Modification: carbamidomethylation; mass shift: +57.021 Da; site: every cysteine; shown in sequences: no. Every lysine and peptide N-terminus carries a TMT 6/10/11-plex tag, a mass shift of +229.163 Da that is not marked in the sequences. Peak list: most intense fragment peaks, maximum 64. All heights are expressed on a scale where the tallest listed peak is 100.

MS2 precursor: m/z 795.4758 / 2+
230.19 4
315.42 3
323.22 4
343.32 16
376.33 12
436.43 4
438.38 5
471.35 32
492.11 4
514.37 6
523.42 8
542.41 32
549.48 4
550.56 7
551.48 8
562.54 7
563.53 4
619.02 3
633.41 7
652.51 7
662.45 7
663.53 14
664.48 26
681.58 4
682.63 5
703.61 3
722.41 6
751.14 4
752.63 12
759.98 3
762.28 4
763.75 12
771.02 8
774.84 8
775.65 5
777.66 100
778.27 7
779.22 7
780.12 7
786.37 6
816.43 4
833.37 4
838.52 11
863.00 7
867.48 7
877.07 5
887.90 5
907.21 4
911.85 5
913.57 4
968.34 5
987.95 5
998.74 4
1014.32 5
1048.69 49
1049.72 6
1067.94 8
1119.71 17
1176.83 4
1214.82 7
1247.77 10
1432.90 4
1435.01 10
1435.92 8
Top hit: LQAPIWEFK
How sure: very strong, 99%
Modified residues: only the fixed ones | Precursor error: -0.8 ppm | Share of listed intensity explained: 36% | Source protein: Bis(monoacylglycero)phosphate synthase CLN5 (Cln5, Q3UMW8) | Protein positions: 80-88 | Species: Mus musculus
Identified fragments:
230.19 4 unknown
315.42 3 a1
323.22 4 unknown
343.32 16 b1
376.33 12 y1
436.43 4 unknown
438.38 5 unknown
471.35 32 b2
492.11 4 unknown
514.37 6 a3
523.42 8 y2
542.41 32 b3
549.48 4 unknown
550.56 7 unknown
551.48 8 unknown
562.54 7 unknown
563.53 4 unknown
619.02 3 unknown
633.41 7 unknown
652.51 7 y3
662.45 7 unknown
663.53 14 unknown
664.48 26 unknown
681.58 4 unknown
682.63 5 unknown
703.61 3 unknown
722.41 6 unknown
751.14 4 unknown
752.63 12 b5
759.98 3 unknown
762.28 4 unknown
763.75 12 unknown
771.02 8 unknown
774.84 8 unknown
775.65 5 unknown
777.66 100 unknown
778.27 7 unknown
779.22 7 unknown
780.12 7 unknown
786.37 6 unknown
816.43 4 unknown
833.37 4 unknown
838.52 11 y4
863.00 7 unknown
867.48 7 unknown
877.07 5 unknown
887.90 5 unknown
907.21 4 unknown
911.85 5 unknown
913.57 4 unknown
968.34 5 unknown
987.95 5 unknown
998.74 4 unknown
1014.32 5 unknown
1048.69 49 y6
1049.72 6 unknown
1067.94 8 unknown
1119.71 17 y7
1176.83 4 unknown
1214.82 7 b8
1247.77 10 y8
1432.90 4 unknown
1435.01 10 unknown
1435.92 8 unknown

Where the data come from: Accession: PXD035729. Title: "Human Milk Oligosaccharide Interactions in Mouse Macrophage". Taxonomy: Mus musculus. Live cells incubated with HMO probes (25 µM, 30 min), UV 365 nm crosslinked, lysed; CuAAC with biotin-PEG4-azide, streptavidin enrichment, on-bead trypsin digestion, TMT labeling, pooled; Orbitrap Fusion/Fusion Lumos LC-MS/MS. Sample conditions: strain: RAW 264.7; material: macrophage cells; extract: streptavidin enrichment of probe-crosslinked proteins. Proteins were cut into peptides with trypsin. The data were collected using CID fragmentation. The fragment scans are low resolution (about ±0.5 m/z).